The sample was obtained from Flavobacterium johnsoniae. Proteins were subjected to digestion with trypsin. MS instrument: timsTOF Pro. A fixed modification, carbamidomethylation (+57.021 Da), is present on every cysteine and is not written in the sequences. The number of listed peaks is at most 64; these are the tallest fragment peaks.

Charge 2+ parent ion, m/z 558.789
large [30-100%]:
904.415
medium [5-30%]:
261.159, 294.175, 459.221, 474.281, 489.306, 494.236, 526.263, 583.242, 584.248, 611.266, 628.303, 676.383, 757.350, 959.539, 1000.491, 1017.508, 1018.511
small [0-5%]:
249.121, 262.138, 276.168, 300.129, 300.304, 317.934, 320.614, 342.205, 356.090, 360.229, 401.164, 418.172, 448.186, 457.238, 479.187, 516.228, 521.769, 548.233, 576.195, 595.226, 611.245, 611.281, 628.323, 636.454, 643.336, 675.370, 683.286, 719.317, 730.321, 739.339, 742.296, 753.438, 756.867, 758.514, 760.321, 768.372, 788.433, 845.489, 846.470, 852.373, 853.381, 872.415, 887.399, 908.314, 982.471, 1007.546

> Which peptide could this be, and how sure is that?
VLFENGYFK
Reliability: 0.99

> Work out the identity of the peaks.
[(294.175, "y2"), (457.238, "y3"), (628.303, "y5"), (757.350, "y6"), (904.415, "y7"), (1017.508, "y8"), (360.229, "b3"), (276.168, "y2-H2O"), (249.121, "y4-NH3²⁺"), (611.281, "y5-NH3"), (739.339, "y6-H2O"), (887.399, "y7-NH3"), (1000.491, "y8-NH3"), (261.159, "int(LF)"), (1018.511, "y8 M+1")]

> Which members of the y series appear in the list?
y2, y3, y5, y6, y7 and y8.

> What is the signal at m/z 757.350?
m/z 757.350 is due to y6, that is, the last 6 residues (ENGYFK), charge 1+.

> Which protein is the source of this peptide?
Ribonucleoside-triphosphate reductase class III catalytic subunit (SAMN05444388_11233, A0A1M5TTG1), residues 65 to 73.